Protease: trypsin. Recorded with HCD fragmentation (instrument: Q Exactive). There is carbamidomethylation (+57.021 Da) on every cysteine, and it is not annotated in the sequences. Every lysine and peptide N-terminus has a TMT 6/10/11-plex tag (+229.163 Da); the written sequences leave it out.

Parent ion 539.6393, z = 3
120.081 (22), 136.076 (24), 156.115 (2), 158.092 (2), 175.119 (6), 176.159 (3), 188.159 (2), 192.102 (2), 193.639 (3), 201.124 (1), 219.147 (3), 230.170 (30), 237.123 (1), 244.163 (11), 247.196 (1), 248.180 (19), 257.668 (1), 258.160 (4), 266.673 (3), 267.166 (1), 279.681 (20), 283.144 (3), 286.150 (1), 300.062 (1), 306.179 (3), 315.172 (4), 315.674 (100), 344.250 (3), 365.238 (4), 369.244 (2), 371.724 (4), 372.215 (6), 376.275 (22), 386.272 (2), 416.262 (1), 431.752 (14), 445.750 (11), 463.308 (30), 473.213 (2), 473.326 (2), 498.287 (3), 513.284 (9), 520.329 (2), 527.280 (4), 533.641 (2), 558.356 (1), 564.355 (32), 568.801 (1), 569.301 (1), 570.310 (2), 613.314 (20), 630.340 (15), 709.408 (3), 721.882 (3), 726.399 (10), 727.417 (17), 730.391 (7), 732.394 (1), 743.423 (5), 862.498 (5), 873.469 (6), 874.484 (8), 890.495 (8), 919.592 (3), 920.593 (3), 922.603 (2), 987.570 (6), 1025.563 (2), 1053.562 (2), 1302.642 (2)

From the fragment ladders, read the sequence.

The precursor appears at m/z 539.6393 with charge 3+; its neutral mass is 1615.896 Da.

The y series goes from the C-terminus, and its starting value is water plus a proton (19.018):
y1 376.275: +357.257 = K(+229.16)
y2 463.308: +87.033 = S
y3 564.355: +101.047 = T
y4 727.417: +163.062 = Y
y5 874.484: +147.067 = F
y6 987.570: +113.086 = L/I
What remains between the final y ion and the whole peptide (MH+)? 629.33 = residues not identified by this step

b fragments, read from the N-terminus, starting with one proton (1.007):
b1 386.272: +385.265 = R with the terminal +229.16
b3 630.340: +244.068 = a gap consistent with D + E
b4 743.423: +113.083 = L/I
b5 890.495: +147.072 = F
b6 1053.562: +163.067 = Y
Whole peptide (MH+, less water) minus the last b ion: 545.33 = residues not identified by this step

Sequence with mass gaps: R<gap 244.068>LFYTSK. Each L may be isoleucine.

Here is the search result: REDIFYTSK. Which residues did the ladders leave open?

ED weighs 244.070, for the gap of 244.068.
The whole peptide comes to 1615.898 Da, against 1615.896 measured.

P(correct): 0.99
Peak assignments:
315.674: b3(2+)
564.355: y3
463.308: y2
230.170: cleaved tag
136.076: imm. Y
376.275: y1
120.081: imm. F
613.314: b3-NH3
727.417: y4
630.340: b3
445.750: b5(2+)
726.399: b4-NH3
874.484: y5
890.495: b5
372.215: b4(2+)
987.570: y6
873.469: b5-NH3
743.423: b4
862.498: a5
258.160: b2(2+)
527.280: b6(2+)
193.639: b1(2+)
498.287: b2-NH3
709.408: y4-H2O
533.641: precursor-H2O(3+)
1025.563: a6
1053.562: b6
386.272: b1
569.301: b7-H2O(2+) isotope
568.801: b7-H2O(2+)